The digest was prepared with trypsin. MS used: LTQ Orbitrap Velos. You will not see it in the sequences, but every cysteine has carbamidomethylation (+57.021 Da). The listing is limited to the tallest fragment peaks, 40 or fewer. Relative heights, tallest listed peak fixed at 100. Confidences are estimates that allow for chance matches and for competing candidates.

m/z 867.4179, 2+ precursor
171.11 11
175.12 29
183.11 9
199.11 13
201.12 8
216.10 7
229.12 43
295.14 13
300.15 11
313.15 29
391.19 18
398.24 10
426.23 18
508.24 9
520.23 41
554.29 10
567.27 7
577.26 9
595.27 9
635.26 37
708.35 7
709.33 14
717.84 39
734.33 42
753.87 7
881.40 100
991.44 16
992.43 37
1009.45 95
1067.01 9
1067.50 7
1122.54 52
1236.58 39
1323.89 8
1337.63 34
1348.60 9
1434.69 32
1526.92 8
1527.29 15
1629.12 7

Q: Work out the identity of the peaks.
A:
175.12	y1 +R
391.19	y3 +TD
520.23	y4 +E
635.26	y5 +N(deam)
734.33	y6 +V
881.40	y7 +F
1009.45	y8 +Q
1122.54	y9 +L
1236.58	y10 +N
1337.63	y11 +T
1434.69	y12 +P
717.84	y12^2
229.12	b2 +LD
300.15	b3 +A
991.44	y8-H2O
992.43	y8-NH3
709.33	y12-NH3^2
595.27	b6-NH3
708.35	b7-NH3
201.12	a2
171.11	PT-CO internal
199.11	PT internal
216.10	TN internal
295.14	PTN-H2O internal
313.15	PTN internal
426.23	PTNL internal
554.29	PTNLQ internal

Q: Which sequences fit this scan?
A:
* LDAPTNLQFVN(deam)ETDR 99%